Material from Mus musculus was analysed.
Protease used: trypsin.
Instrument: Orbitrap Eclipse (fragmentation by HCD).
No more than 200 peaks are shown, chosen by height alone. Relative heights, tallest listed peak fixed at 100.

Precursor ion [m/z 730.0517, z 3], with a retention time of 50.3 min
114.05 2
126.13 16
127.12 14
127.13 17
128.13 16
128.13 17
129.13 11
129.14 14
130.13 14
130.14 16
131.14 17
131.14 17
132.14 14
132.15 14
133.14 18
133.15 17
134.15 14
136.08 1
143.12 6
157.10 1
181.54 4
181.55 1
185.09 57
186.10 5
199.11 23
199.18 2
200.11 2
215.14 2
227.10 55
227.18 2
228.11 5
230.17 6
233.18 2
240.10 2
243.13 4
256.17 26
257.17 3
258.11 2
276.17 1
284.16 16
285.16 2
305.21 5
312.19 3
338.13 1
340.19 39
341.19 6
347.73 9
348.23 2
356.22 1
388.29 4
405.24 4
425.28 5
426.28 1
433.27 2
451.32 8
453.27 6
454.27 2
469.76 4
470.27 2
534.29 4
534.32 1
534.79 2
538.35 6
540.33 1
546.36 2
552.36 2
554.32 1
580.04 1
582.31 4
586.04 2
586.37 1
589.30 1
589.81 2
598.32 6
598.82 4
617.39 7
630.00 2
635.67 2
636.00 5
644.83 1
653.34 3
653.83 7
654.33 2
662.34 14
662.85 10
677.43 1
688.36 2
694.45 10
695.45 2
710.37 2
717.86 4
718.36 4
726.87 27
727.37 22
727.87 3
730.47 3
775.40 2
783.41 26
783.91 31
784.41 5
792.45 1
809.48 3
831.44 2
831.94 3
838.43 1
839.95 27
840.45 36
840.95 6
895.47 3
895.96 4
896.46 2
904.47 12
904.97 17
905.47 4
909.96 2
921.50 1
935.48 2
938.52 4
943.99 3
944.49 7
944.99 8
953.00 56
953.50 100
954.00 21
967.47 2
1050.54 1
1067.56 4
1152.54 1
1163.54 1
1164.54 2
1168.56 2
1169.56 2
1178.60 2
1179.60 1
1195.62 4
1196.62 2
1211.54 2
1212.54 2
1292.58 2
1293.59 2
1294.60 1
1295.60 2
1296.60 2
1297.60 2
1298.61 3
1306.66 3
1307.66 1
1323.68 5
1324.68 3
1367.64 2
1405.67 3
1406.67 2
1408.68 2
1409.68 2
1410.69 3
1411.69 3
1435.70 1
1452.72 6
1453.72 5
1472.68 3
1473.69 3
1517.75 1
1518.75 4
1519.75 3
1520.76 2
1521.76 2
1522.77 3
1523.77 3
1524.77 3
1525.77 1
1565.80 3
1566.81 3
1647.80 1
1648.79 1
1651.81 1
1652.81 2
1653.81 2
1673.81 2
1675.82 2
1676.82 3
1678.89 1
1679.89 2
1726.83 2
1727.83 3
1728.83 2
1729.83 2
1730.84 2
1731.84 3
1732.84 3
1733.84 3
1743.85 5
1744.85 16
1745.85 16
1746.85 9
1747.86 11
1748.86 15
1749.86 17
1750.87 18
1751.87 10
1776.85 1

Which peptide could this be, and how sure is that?
[+42.0106]-AAVPELLEQQEEDRSK[+304.2071]
Confidence: very strong

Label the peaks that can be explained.
114.05: b1, 126.13: tag reporter, 127.12: tag reporter, 127.13: tag reporter, 128.13: tag reporter, 128.13: tag reporter, 129.13: tag reporter, 129.14: tag reporter, 130.13: tag reporter, 130.14: tag reporter, 131.14: tag reporter, 131.14: tag reporter, 132.14: tag reporter, 132.15: tag reporter, 133.14: tag reporter, 133.15: tag reporter, 134.15: tag reporter, 157.10: a2, 185.09: b2, 186.10: b2 iso1, 199.11: internal PE-28, 199.18: internal LL-28, 200.11: internal PE-28 iso1, 215.14: internal EL-28, 227.10: internal PE, 227.18: internal LL, 228.11: internal PE iso1, 240.10: internal EQ-18, 243.13: internal EL, 256.17: a3, 257.17: a3 iso1, 258.11: internal EQ, 284.16: b3, 285.16: b3 iso1, 305.21: tag ion, 340.19: internal PEL, 341.19: internal PEL iso1, 347.73: y3^2, 348.23: y3^2 iso1, 356.22: internal ELL, 405.24: y4^2, 451.32: y1, 453.27: internal PELL, 454.27: internal PELL iso1, 469.76: y5^2, 470.27: y5^2 iso1, 534.29: y6^2, 534.79: y6^2 iso1, 538.35: y2, 582.31: internal PELLE, 589.81: y7-17^2, 598.32: y7^2, 598.82: y7^2 iso1, 635.67: y13^3, 653.34: y8-18^2, 653.83: y8-17^2, 654.33: y8-17^2 iso1, 662.34: y8^2, 662.85: y8^2 iso1, 677.43: y3-17, 694.45: y3, 695.45: y3 iso1, 710.37: internal PELLEQ, 717.86: y9-18^2, 718.36: y9-18^2 iso1, 726.87: y9^2, 727.37: y9^2 iso1, 727.87: y9^2 iso2, 783.41: y10^2, 783.91: y10^2 iso1, 784.41: y10^2 iso2, 792.45: y4-17, 809.48: y4, 831.44: y11-17^2, 831.94: y11-17^2 iso1, 839.95: y11^2, 840.45: y11^2 iso1, 840.95: y11^2 iso2, 895.47: y12-18^2, 895.96: y12-17^2, 896.46: y12-17^2 iso1, 904.47: y12^2, 904.97: y12^2 iso1, 905.47: y12^2 iso2, 921.50: y5-17, 938.52: y5, 943.99: y13-18^2, 944.49: y13-17^2, 944.99: y13-17^2 iso1, 953.00: y13^2, 953.50: y13^2 iso1, 954.00: y13^2 iso2, 1050.54: y6-17, 1067.56: y6, 1178.60: y7-17, 1179.60: y7-17 iso1, 1195.62: y7, 1196.62: y7 iso1, 1306.66: y8-17, 1307.66: y8-17 iso1, 1323.68: y8, 1324.68: y8 iso1, 1435.70: y9-17, 1452.72: y9, 1453.72: y9 iso1, 1565.80: y10, 1566.81: y10 iso1, 1678.89: y11, 1679.89: y11 iso1